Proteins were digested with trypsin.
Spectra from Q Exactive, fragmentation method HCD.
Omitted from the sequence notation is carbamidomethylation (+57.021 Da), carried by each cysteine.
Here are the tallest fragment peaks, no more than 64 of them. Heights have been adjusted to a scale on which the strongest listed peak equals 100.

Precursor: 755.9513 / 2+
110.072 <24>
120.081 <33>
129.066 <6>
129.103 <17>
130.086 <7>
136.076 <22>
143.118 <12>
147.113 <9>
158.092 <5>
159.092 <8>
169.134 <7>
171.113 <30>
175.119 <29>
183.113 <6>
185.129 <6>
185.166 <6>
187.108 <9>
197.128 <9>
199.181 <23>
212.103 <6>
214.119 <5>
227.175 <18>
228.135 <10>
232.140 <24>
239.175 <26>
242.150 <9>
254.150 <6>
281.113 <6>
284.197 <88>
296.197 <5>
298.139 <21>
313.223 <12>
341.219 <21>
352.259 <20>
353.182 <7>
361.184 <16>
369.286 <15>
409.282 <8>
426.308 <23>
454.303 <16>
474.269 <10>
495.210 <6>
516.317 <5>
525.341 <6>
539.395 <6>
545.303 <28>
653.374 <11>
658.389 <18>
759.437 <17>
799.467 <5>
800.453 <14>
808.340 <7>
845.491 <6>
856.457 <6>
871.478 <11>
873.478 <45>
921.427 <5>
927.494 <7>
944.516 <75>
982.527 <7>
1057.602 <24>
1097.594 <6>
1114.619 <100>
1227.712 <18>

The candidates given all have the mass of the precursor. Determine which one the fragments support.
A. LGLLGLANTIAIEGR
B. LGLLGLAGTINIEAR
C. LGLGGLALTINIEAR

(A)

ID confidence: high, 99%
Labelled peaks: 143.118 = a2, 158.092 = y1-NH3, 171.113 = b2, 175.119 = y1, 185.129 = int(LA), 199.181 = int(LL-CO), 227.175 = int(LL), 232.140 = y2, 242.150 = int(GLA), 284.197 = b3, 341.219 = int(GLLG), 361.184 = y3, 426.308 = a5, 454.303 = b5, 474.269 = y4, 545.303 = y5, 658.389 = y6, 759.437 = y7, 856.457 = y8-NH3, 873.478 = y8, 927.494 = y9-NH3, 944.516 = y9, 1057.602 = y10, 1097.594 = y11-NH3, 1114.619 = y11, 1227.712 = y12